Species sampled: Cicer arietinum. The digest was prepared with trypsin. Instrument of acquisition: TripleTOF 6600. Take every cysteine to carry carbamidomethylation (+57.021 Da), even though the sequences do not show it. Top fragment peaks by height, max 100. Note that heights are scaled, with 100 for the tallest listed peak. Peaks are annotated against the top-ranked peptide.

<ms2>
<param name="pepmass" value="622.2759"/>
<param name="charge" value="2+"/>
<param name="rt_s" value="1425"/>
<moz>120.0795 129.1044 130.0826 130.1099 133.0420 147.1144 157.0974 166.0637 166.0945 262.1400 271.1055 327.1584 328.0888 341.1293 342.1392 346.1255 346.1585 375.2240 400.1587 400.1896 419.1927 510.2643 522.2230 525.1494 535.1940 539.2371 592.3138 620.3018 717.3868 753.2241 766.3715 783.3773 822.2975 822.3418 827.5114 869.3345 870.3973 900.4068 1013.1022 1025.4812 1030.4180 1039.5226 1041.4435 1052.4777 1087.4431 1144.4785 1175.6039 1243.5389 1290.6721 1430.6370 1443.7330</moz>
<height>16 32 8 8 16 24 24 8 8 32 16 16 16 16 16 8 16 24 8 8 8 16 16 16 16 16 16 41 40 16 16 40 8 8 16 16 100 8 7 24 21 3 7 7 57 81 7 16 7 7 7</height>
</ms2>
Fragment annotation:
129.1044: a2
133.0420: imm C(cam)
147.1144: y1
157.0974: b2
262.1400: y2
375.2240: y3
620.3018: y5
783.3773: y6
869.3345: b8
870.3973: y7
1030.4180: y8
1087.4431: y9
1144.4785: y10
1243.5389: parent
Proposed sequence: VGGCSYMNLDK
Match confidence: very strong, 99%
Mods: only the fixed ones; Explained intensity: 53%; Bond coverage: 9 of 10; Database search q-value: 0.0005; Precursor neutral mass: 1242.537 Da; Stretches of unproven order: M7-N8